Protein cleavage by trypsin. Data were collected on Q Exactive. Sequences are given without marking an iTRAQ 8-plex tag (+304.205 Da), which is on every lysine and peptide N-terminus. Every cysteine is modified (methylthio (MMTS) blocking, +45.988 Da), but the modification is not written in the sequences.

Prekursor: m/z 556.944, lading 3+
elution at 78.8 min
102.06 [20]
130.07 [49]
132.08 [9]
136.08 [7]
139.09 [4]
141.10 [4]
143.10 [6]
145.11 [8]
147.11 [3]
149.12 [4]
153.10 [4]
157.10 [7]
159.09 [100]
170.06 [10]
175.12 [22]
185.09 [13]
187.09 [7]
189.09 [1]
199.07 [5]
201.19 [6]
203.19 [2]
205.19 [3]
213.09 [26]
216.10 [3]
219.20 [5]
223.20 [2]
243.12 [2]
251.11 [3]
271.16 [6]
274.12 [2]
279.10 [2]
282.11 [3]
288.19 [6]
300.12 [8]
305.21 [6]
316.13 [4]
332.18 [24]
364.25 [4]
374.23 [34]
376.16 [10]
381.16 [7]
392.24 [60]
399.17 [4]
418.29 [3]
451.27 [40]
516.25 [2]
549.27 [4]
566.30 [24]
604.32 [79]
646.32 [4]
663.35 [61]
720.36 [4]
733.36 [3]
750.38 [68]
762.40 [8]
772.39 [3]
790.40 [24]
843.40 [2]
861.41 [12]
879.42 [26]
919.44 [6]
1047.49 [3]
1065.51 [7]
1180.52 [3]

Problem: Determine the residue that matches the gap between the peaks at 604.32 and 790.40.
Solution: The two peaks differ by 186.08; this matches tryptophan (W), residue mass 186.08.

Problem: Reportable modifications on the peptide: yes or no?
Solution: Nope.

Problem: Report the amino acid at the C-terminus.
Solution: It is arginine (R).

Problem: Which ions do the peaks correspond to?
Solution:
- y(1), 175.12
- y(3), 451.27
- y(4), 566.30
- y(5), 663.35
- y(5)^2, 332.18
- y(6), 750.38
- y(7), 879.42
- y(8), 1065.51
- y(9), 1180.52
- b(1), 392.24
- b(3), 604.32
- b(4), 790.40
- b(5), 919.44
- y(4)-17, 549.27
- y(5)-17, 646.32
- y(6)-17, 733.36
- y(7)-18, 861.41
- y(8)-18, 1047.49
- b(4)-18, 772.39
- a(1), 364.25
- int(PD), 213.09
- int(DY), 279.10
- int(SPD-18), 282.11
- int(SPD), 300.12
- int(WE), 316.13
- imm. Y, 136.08
- imm. W, 159.09
- intact tag, 305.21

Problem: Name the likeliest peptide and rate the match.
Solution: SPDWESPDYLR
Reliability: 99%
Competing matches: none

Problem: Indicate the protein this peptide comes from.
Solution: Putative enoyl-[acyl-carrier-protein] reductase (NADH) (Lalb_Chr20g0122971, A0A6A5N4D3, Lupinus albus), residues 42 to 52; the same sequence is also encoded elsewhere (other genes: 1).

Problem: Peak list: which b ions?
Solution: b1, b3, b4 and b5.

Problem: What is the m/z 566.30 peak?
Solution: The peak at m/z 566.30 is y(4): the last 4 residues (DYLR), charge 1+.

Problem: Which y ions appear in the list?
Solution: y1, y3, y4, y5, y6, y7, y8 and y9.